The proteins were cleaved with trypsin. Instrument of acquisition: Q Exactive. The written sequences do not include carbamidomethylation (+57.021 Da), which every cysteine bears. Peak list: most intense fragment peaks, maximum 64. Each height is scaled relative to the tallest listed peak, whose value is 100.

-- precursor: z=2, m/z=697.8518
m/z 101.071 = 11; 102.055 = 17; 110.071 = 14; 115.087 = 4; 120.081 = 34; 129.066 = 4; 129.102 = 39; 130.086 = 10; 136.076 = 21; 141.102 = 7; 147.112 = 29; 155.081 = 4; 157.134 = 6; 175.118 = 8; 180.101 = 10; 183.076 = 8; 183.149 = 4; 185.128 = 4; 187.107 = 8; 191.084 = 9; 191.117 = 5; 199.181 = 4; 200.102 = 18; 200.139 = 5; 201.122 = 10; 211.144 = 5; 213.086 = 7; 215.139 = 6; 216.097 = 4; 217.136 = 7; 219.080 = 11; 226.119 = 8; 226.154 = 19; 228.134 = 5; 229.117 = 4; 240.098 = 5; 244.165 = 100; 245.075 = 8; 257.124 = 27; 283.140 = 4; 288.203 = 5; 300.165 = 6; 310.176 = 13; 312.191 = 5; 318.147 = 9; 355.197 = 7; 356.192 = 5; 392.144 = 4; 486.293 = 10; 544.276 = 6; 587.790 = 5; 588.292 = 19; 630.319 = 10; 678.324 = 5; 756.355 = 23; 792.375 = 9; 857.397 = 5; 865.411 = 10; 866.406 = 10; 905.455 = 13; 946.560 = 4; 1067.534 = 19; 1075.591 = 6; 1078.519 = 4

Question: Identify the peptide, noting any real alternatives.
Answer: AQGAPLTPDFYSK
Probability correct: 98%

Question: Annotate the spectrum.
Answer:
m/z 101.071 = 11 [immonium Q]; 102.055 = 17 [none]; 110.071 = 14 [none]; 115.087 = 4 [none]; 120.081 = 34 [immonium F]; 129.066 = 4 [none]; 129.102 = 39 [y1-H2O]; 130.086 = 10 [y1-NH3]; 136.076 = 21 [immonium Y]; 141.102 = 7 [none]; 147.112 = 29 [y1]; 155.081 = 4 [none]; 157.134 = 6 [none]; 175.118 = 8 [none]; 180.101 = 10 [none]; 183.076 = 8 [b2-NH3]; 183.149 = 4 [none]; 185.128 = 4 [none]; 187.107 = 8 [none]; 191.084 = 9 [none]; 191.117 = 5 [none]; 199.181 = 4 [none]; 200.102 = 18 [b2]; 200.139 = 5 [none]; 201.122 = 10 [none]; 211.144 = 5 [none]; 213.086 = 7 [none]; 215.139 = 6 [none]; 216.097 = 4 [none]; 217.136 = 7 [none]; 219.080 = 11 [none]; 226.119 = 8 [GAP internal]; 226.154 = 19 [none]; 228.134 = 5 [none]; 229.117 = 4 [none]; 240.098 = 5 [b3-NH3]; 244.165 = 100 [none]; 245.075 = 8 [none]; 257.124 = 27 [b3]; 283.140 = 4 [none]; 288.203 = 5 [none]; 300.165 = 6 [none]; 310.176 = 13 [none]; 312.191 = 5 [PLT internal]; 318.147 = 9 [none]; 355.197 = 7 [none]; 356.192 = 5 [none]; 392.144 = 4 [none]; 486.293 = 10 [none]; 544.276 = 6 [y4]; 587.790 = 5 [none]; 588.292 = 19 [none]; 630.319 = 10 [none]; 678.324 = 5 [none]; 756.355 = 23 [y6]; 792.375 = 9 [none]; 857.397 = 5 [y7]; 865.411 = 10 [none]; 866.406 = 10 [none]; 905.455 = 13 [none]; 946.560 = 4 [none]; 1067.534 = 19 [y9]; 1075.591 = 6 [none]; 1078.519 = 4 [none]

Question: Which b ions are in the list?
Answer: b2 and b3.

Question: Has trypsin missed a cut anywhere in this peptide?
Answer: Missed cleavages: none.